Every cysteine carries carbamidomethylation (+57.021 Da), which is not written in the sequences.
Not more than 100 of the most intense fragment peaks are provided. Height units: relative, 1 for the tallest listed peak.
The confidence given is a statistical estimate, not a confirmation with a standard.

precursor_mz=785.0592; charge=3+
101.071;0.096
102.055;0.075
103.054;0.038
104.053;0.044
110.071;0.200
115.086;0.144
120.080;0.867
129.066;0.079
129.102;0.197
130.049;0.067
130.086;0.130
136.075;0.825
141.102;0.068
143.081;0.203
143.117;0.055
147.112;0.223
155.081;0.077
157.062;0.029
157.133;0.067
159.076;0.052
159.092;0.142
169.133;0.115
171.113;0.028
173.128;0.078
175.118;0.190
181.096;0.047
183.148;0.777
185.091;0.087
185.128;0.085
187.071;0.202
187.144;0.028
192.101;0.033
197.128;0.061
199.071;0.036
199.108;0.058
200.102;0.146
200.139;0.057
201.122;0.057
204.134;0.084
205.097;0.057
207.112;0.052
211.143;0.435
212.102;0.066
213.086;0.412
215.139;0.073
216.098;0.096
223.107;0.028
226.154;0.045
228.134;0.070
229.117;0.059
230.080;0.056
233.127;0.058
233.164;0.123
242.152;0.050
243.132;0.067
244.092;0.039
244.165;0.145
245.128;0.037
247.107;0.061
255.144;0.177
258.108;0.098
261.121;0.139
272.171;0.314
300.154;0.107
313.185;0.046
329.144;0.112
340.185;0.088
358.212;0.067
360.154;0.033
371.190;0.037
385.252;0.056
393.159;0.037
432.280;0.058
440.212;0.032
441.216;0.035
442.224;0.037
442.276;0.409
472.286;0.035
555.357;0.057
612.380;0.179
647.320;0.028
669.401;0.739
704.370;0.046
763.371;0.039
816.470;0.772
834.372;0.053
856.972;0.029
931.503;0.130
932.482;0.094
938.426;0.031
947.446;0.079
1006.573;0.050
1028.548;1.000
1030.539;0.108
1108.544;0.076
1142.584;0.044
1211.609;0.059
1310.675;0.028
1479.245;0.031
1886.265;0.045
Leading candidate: AAGELGFMGLYTNPDFGGLGLPR (prob. 0.99)
Mods: none
Chemical formula: C107H161N27O31S
Error: -0.6 ppm
Bonds covered: 16 of 22
Neutral mass: 2352.156 Da
Annotated peaks:
- 1028.548: y10+
- 120.080: F immonium
- 136.075: Y immonium
- 183.148: LP-CO internal
- 816.470: y8+
- 669.401: y7+
- 211.143: LP internal
- 213.086: PD internal
- 442.276: y4+
- 272.171: y2+
- 143.081: b2+
- 187.071: GE internal
- 175.118: y1+
- 612.380: y6+
- 255.144: y2-NH3+
- 200.102: b3+
- 115.086: a2+
- 931.503: y9+
- 329.144: b4+
- 300.154: GEL internal
- 258.108: AGE internal
- 101.071: AG-CO internal
- 216.098: TN internal
- 185.091: PD-CO internal
- 129.066: AG internal
- 102.055: E immonium
- 215.139: EL-CO internal
- 228.134: GGL internal
- 243.132: EL internal
- 212.102: NP internal
- 555.357: y5+
- 205.097: GF internal
- 385.252: y3+
- 143.117: LG-CO internal
- 834.372: b9+
- 159.076: GE-CO internal
- 104.053: M immonium
- 1142.584: y11+
- 371.190: AGEL internal
- 393.159: GFMG internal
- 442.224: b5+
- 360.154: PDF internal
- 171.113: LG internal

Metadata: Protein cleavage by trypsin. Spectrometer: Q Exactive. Fragment m/z values are singly charged equivalents where a charge could be assigned, and as recorded otherwise.